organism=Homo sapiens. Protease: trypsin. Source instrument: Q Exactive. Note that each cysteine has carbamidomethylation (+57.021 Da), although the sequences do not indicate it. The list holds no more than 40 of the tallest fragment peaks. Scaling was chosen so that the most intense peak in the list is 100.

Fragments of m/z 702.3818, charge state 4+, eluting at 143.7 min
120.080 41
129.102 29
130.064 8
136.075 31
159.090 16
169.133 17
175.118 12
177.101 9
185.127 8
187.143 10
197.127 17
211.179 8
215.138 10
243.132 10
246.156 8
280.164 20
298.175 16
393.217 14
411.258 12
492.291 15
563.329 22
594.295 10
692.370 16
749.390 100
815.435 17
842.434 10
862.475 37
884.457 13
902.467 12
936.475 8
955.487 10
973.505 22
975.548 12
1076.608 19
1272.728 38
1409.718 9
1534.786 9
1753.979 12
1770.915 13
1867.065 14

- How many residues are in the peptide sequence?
  27 residues long.

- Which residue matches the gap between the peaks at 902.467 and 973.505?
  The difference is 71.038, which corresponds to alanine (A), residue mass 71.037.

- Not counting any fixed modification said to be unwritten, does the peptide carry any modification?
  No modifications to list.

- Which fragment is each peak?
  175.118 y1 +R
246.156 y2 +A
492.291 y4 +VF
563.329 y5 +A
692.370 y6 +E
749.390 y7 +G
862.475 y8 +I
975.548 y9 +L
1076.608 y10 +T
1272.728 y12 +PV
815.435 b8
902.467 b9 +S
973.505 b10 +A
1534.786 b15
884.457 b9-H2O
955.487 b10-H2O
169.133 int VP-CO
185.127 int AI
187.143 int TL-CO
197.127 int VP
215.138 int TL
243.132 int LE
280.164 int PVT-H2O
298.175 int PVT
411.258 int PVTL
120.080 imm F
136.075 imm Y
159.090 imm W

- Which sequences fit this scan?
  GTGKWTAISALEYGVPVTLIGEAVFAR, very strong, 99%

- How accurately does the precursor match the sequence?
  We calculate m/z 702.3839, so the error is -3.0 ppm.

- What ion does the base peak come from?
  Ion y7 is the peak at m/z 749.390: the last 7 residues (GEAVFAR), charge 1+.

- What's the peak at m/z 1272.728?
  m/z 1272.728 is identified as y12, representing the last 12 residues (PVTLIGEAVFAR), charge 1+.

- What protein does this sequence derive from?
  6-phosphogluconate dehydrogenase, decarboxylating (PGD, P52209), residues 262 to 288.